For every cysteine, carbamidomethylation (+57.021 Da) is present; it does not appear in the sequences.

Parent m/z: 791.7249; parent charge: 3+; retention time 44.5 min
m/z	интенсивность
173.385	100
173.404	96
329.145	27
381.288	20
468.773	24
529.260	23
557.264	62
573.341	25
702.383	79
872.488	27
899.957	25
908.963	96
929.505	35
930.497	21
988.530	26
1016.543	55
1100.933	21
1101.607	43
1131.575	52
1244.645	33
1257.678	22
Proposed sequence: GDLDGVPEQAFLN(+0.98)SGGIEDVLAR, good
Chemical formula: C102H161N27O38 | Monoisotopic mass: 2372.1496 Da | Precursor mass error: +1.4 ppm | Source protein: ATP synthase subunit beta (atpD1, A0A0D8FYN2) | Residues: 454-476 | Species: Ferrimicrobium acidiphilum | Observed mass: 2372.153 Da
Peak identities: 329.145 -> internal-EQA, 557.264 -> b6, 573.341 -> y5, 702.383 -> y6, 872.488 -> y8, 899.957 -> y17-H2O++, 908.963 -> y17++, 929.505 -> y9, 1016.543 -> y10, 1131.575 -> y11, 1244.645 -> y12

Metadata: The specimen is from Ferrimicrobium acidiphilum DSM 19497. Experimental condition: run type: fraction series; strain: DSM 19497; material: cells; fraction: basic reverse phase fraction 08. Proteins were digested with trypsin. Instrument and fragmentation method: Orbitrap Fusion, HCD.